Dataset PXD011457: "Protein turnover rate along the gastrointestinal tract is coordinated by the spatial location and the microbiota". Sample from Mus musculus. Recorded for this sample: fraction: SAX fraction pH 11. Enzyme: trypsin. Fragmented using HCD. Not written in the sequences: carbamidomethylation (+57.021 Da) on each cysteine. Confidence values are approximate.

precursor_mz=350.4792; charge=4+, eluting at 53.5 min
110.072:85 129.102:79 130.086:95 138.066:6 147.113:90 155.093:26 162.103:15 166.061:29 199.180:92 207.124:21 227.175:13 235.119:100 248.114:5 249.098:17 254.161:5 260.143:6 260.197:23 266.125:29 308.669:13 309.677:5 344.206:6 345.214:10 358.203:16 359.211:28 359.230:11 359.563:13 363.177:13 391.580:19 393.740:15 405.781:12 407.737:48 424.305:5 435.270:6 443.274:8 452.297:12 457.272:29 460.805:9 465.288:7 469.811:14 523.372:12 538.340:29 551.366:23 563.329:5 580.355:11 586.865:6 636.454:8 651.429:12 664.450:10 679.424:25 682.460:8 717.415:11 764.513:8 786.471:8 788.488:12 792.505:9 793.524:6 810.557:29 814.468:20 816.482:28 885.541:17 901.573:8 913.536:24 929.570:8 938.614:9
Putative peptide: LLPHQPRVVVIK 99%
Theoretical neutral mass: 1397.8871 Da | Error: +0.4 ppm | Observed mass: 1397.888 Da | Stretches of unproven order: P6-V10
Peak identities: immonium H = 110.072 | y1-H2O = 129.102 | y1-NH3 = 130.086 | y1 = 147.113 | a2 = 199.180 | b2 = 227.175 | y2 = 260.197 | y9 3+ = 359.230 | y9 3+ isotope = 359.563 | internal PHQ = 363.177 | y10 3+ = 391.580 | y7 2+ = 405.781 | b4-H2O = 443.274 | internal PRVV = 452.297 | y8 2+ = 469.811 | y9 2+ = 538.340 | internal PRVVV = 551.366 | y10 2+ = 586.865 | internal PRVVVI = 664.450 | y7-NH3 = 793.524 | y7 = 810.557 | y8 = 938.614